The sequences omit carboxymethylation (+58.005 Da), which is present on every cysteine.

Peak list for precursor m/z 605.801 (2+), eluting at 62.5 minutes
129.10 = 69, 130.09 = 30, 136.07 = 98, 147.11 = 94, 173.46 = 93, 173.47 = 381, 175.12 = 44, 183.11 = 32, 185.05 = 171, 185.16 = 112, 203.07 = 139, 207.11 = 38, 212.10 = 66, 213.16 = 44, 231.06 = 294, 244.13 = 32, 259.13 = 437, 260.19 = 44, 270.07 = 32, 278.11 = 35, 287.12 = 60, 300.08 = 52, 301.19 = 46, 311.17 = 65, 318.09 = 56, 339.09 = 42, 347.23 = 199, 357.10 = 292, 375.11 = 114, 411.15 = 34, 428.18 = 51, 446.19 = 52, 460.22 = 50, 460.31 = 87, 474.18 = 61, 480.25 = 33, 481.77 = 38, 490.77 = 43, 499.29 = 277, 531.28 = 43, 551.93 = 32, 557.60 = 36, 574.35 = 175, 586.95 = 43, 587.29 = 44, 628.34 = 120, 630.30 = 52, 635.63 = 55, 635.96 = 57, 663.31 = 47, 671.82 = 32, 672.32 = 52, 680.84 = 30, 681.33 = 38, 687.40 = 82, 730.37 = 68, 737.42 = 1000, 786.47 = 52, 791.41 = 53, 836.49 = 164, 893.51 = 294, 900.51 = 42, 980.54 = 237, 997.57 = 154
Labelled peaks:
- 147.11: y1 +K
- 260.19: y2 +L
- 347.23: y3 +S
- 460.31: y4 +I
- 574.35: y5 +N
- 737.42: y6 +Y
- 836.49: y7 +V
- 893.51: y8 +G
- 980.54: y9 +S
- 490.77: y9++
- 231.06: b2 +DD
- 318.09: b3 +S
- 375.11: b4 +G
- 474.18: b5 +V
- 129.10: y1-H2O
- 130.09: y1-NH3
- 481.77: y9-H2O++
- 300.08: b3-H2O
- 357.10: b4-H2O
- 203.07: a2
- 446.19: a5
- 244.13: internal SGV
- 278.11: internal YN
- 136.07: imm Y
Best candidate: DDSGVYNISLK
Match probability: 99%
Modified residues: none; Molecular formula: C52H83N13O20; Calculated monoisotopic mass: 1209.5877 Da; Intensity explained: 53%; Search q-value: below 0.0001; Neutral mass: 1209.587 Da; Residues whose order the peaks leave open: none
Likely co-fragmented peptide: IVPNVLLEQGK, 2+, precursor 605.36. Ions: b2 213.16, y6 687.40, y7 786.47, y8 900.51, y9 997.57

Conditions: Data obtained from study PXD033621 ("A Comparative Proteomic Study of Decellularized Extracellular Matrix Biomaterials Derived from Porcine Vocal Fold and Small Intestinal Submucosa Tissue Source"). The sample analysed here came from Sus scrofa. Recorded for this sample: material: vocal fold; treatment: native (not decellularized). Enzyme: trypsin. The mass spectrometer used for acquisition was Orbitrap Fusion.